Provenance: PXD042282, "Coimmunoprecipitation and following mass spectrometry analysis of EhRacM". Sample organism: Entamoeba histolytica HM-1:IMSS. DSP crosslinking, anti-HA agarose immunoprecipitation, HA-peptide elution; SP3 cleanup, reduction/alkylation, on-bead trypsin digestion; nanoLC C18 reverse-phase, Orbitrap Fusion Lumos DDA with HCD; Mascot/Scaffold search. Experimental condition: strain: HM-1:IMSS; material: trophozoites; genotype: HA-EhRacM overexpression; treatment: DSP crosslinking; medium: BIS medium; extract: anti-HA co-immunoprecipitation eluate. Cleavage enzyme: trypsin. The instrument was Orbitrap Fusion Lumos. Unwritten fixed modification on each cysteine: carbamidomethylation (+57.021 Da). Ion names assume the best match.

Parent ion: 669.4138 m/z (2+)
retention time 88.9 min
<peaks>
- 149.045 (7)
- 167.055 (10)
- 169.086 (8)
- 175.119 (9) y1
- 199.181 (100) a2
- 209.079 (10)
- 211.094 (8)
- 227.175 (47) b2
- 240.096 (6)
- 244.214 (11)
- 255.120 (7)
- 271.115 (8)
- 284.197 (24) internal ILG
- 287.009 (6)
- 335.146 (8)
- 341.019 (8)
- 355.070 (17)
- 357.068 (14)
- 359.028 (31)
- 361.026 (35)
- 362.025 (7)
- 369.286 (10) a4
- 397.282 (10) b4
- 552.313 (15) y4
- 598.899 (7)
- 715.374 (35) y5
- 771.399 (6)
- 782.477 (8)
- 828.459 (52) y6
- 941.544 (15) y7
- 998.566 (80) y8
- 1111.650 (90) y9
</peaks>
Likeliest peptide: LILGLLYTLYR (near certain)
Matched intensity: 69%
Neutral mass: 1336.813 Da